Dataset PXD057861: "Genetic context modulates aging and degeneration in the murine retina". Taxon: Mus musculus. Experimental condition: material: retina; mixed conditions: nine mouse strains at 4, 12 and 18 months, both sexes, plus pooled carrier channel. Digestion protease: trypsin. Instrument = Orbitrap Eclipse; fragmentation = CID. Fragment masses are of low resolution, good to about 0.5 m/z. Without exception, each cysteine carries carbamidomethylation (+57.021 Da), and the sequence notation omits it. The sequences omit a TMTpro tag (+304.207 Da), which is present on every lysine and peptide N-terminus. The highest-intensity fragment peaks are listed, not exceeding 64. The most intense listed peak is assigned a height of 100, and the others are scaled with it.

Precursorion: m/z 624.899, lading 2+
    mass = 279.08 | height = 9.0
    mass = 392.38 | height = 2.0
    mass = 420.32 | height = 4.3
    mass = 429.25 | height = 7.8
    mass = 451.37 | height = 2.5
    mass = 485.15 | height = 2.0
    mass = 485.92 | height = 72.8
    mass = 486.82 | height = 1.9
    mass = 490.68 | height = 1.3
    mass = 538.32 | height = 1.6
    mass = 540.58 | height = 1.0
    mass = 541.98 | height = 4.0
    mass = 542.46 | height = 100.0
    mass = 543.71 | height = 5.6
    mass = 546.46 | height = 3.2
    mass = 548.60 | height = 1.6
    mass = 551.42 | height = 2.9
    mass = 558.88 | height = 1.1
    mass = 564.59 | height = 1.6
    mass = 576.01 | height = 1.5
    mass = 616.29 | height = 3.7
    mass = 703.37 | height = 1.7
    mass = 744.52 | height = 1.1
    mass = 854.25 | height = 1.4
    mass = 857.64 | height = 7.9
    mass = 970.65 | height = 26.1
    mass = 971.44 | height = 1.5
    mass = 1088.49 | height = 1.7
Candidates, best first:
#1 QLPTLILF, near certain
PTMs: only the fixed ones
Calculated monoisotopic mass: 1247.7814 Da
Matched intensity: 18%
Bonds covered: 4 of 7
Taxon: Mus musculus
Measured neutral mass: 1247.783 Da
Termini: one end was not made by the enzyme
Peak annotations:
    mass = 279.08 | height = 9.0 | label = y2+
    mass = 392.38 | height = 2.0 | label = y3+
    mass = 420.32 | height = 4.3 | label = ?
    mass = 429.25 | height = 7.8 | label = ?
    mass = 451.37 | height = 2.5 | label = ?
    mass = 485.15 | height = 2.0 | label = ?
    mass = 485.92 | height = 72.8 | label = ?
    mass = 486.82 | height = 1.9 | label = ?
    mass = 490.68 | height = 1.3 | label = ?
    mass = 538.32 | height = 1.6 | label = ?
    mass = 540.58 | height = 1.0 | label = ?
    mass = 541.98 | height = 4.0 | label = ?
    mass = 542.46 | height = 100.0 | label = ?
    mass = 543.71 | height = 5.6 | label = ?
    mass = 546.46 | height = 3.2 | label = b2+
    mass = 548.60 | height = 1.6 | label = ?
    mass = 551.42 | height = 2.9 | label = ?
    mass = 558.88 | height = 1.1 | label = ?
    mass = 564.59 | height = 1.6 | label = ?
    mass = 576.01 | height = 1.5 | label = ?
    mass = 616.29 | height = 3.7 | label = ?
    mass = 703.37 | height = 1.7 | label = ?
    mass = 744.52 | height = 1.1 | label = b4+
    mass = 854.25 | height = 1.4 | label = ?
    mass = 857.64 | height = 7.9 | label = b5+
    mass = 970.65 | height = 26.1 | label = b6+
    mass = 971.44 | height = 1.5 | label = ?
    mass = 1088.49 | height = 1.7 | label = ?